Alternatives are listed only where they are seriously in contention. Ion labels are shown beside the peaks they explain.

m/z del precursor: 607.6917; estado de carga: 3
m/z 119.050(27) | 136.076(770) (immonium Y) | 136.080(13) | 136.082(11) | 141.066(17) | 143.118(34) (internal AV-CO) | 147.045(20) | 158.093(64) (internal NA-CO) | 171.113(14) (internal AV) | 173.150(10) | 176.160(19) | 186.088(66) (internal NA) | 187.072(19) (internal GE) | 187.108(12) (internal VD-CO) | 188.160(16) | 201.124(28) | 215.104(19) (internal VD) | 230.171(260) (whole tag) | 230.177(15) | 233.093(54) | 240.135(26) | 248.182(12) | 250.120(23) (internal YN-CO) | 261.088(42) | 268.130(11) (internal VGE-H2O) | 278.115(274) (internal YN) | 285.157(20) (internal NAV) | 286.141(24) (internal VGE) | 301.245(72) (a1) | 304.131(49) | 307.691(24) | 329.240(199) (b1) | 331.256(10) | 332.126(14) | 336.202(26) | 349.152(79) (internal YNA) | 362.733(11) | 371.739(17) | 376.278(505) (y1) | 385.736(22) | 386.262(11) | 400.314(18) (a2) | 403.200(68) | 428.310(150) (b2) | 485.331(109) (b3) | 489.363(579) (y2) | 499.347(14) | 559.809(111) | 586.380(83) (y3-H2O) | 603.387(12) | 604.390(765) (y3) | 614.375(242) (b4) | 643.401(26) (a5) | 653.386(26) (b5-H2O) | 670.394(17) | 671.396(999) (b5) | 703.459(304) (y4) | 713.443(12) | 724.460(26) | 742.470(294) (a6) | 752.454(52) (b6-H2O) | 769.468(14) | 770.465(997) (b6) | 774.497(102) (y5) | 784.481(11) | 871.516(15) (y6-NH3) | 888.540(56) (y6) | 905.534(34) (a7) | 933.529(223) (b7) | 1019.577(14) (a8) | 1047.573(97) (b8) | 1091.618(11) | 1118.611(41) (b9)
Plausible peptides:
1. [+229.1629]-VVGEGVYNAVDIK[+229.1629] | 99%
Mods: a TMT 6/10/11-plex tag on the N-terminus and a TMT 6/10/11-plex tag on K13
Molecular formula: C77[13C]8H139N17[15N]2O24
Precursor mass error: +4.6 ppm
Matched intensity: 91%
Cleavages seen: 12 of 12
From protein: UDP-N-acetylglucosamine 1-carboxyvinyltransferase (murA, B8FZ31)
Position in protein: 282-294
Protein's organism: Desulfitobacterium hafniense
Precursor neutral mass: 1820.053 Da
Order not shown by the fragments: none

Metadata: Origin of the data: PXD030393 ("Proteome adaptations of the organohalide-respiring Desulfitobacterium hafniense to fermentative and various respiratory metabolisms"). The biological material was derived from Desulfitobacterium hafniense DCB-2. Sample details: strain: DCB-2; material: cells; extract: OFF-Gel peptide fraction; fraction: 02. The proteins had been digested by trypsin. Spectra were recorded on Orbitrap Fusion Lumos using HCD fragmentation.